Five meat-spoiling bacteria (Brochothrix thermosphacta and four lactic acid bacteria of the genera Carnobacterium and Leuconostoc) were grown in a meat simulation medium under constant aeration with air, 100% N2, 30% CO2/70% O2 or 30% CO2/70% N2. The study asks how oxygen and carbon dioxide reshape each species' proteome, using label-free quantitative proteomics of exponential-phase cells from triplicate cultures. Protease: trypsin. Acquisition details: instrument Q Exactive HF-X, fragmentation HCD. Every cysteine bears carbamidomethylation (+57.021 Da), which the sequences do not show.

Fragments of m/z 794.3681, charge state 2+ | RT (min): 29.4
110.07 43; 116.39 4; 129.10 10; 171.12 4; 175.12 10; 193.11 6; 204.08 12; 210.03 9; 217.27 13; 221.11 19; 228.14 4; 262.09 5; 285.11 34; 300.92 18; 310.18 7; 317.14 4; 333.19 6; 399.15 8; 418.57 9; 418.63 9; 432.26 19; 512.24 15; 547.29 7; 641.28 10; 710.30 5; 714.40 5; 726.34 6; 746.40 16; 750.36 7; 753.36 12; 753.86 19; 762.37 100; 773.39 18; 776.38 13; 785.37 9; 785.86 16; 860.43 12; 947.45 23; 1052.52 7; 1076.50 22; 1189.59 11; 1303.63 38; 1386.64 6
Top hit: HM(ox)NLESSPEDVSAR
Reliability: 99%
Close rivals: none in contention
Formula: C63H102N20O26S; Precursor mass error: +13.9 ppm; Bonds covered: 10 of 13; Protein: Transcription termination factor Rho (rho, A0A2X0QN42); Residues: 164-177; Taxon: Brochothrix thermosphacta; Observed mass: 1586.722 Da
What each peak is: imm. H = 110.07 | y1 = 175.12 | b2-CH4SO = 221.11 | int NL = 228.14 | int M(ox)N = 262.09 | b2 = 285.11 | y3 = 333.19 | b3 = 399.15 | y4 = 432.26 | b4 = 512.24 | y5 = 547.29 | b5 = 641.28 | b6-H2O = 710.30 | prec-CH4SO^2 = 762.37 | y7 = 773.39 | prec-H2O^2 = 785.37 | prec-NH3^2 = 785.86 | y8 = 860.43 | y9 = 947.45 | y10 = 1076.50 | y11 = 1189.59 | y12 = 1303.63